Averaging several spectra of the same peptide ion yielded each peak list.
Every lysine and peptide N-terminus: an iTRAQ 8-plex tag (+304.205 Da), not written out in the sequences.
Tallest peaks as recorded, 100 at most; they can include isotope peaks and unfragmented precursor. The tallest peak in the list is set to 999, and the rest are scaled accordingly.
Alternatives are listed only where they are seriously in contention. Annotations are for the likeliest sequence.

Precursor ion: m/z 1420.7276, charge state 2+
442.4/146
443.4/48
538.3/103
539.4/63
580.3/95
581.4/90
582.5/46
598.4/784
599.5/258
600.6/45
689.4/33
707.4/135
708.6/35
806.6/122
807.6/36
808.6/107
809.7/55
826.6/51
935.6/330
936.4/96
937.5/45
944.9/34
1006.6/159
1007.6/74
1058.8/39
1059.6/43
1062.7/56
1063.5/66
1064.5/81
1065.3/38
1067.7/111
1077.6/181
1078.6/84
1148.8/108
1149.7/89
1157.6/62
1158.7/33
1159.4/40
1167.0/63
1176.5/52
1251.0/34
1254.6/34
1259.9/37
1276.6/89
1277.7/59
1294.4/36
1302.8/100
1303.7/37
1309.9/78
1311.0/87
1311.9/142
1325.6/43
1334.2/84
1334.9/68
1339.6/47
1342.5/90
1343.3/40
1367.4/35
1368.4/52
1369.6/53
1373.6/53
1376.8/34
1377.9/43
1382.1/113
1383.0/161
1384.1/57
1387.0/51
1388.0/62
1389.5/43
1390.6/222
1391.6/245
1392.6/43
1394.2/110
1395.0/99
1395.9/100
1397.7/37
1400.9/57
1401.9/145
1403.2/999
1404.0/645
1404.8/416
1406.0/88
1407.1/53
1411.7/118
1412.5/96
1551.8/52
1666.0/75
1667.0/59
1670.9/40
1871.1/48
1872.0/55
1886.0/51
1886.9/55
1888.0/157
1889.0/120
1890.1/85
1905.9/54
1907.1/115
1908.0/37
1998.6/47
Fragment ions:
598.4 → y5
599.5 → y5 iso1
689.4 → b4-H2O
707.4 → b4
708.6 → b4 iso1
806.6 → b5
807.6 → b5 iso1
808.6 → y7-H2O
809.7 → y7-H2O iso1
826.6 → y7
935.6 → b6
936.4 → b6 iso1
1006.6 → b7
1007.6 → b7 iso1
1059.6 → b8-H2O
1067.7 → y19++
1077.6 → b8
1078.6 → b8 iso1
1148.8 → b9
1149.7 → b9 iso1
1376.8 → a11
1411.7 → p-H2O++
1551.8 → b12
1666.0 → b13
1667.0 → b13 iso1
1886.0 → b15
1886.9 → b15 iso1
1888.0 → y17-H2O
Leading candidate: SVSEVEAAAQQFNGYELDGRPLR
How sure: very strong, 99%
Molecular formula: C116[13C]7H194N35[15N]O41; Theoretical neutral mass: 2839.4407 Da; Share of listed intensity explained: 33%; Source protein: RNA-binding protein CP29B, chloroplastic (CP29B, Q9ZUU4); Stretches of unproven order: S1-E4, Q10-F12, G14-Y15, L17-D18, G19-R23

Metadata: The sample is from Arabidopsis thaliana. Peptide fragmentation: CID. Expect fragment mass errors of up to 0.5 m/z.